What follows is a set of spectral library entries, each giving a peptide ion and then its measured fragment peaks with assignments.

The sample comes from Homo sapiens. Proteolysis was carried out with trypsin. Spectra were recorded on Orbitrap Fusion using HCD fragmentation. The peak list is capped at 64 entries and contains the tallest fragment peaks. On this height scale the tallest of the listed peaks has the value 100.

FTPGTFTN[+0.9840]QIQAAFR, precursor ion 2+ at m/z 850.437
110.071 3
120.081 15 imm(F)
129.102 12
130.086 4
136.076 6
147.113 6
155.082 11 int(PG)
173.431 3
175.120 13 y1
176.107 9
185.129 3
185.166 4
199.181 3
201.124 3
213.161 4
215.140 5
221.130 16 a2
227.177 4
228.135 5
238.120 8 int(TPG-H2O)
240.136 3
249.125 11 b2
256.131 20 int(TPG)
322.189 7 y2
357.192 6
375.205 8 a4
385.190 6 b4-H2O
393.227 7 y3
403.200 7 b4
464.266 9 y4
486.238 10 b5-H2O
504.248 5 b5
525.282 4 y9++
592.326 10 y5
601.273 5
619.281 12 int(PGTFTN[+0.9840])
633.310 3 b6-H2O
640.331 7 y11-H2O++
668.845 3 y12-H2O++
705.408 12 y6
708.366 4
717.370 31 y13-H2O++
726.375 100 y13++
765.208 3
776.898 5 y14++
832.417 4
833.472 39 y7
841.421 4 precursor-H2O++
857.492 3
860.426 3
902.499 4
933.548 5
948.500 45 y8
964.531 6
1031.542 3 y9-H2O
1032.511 3 y9-NH3
1049.549 41 y9
1127.598 6
1161.579 4
1196.620 17 y10
1297.670 8 y11
1354.698 12 y12
1387.700 3
1451.745 12 y13
Estimated probability: 0.98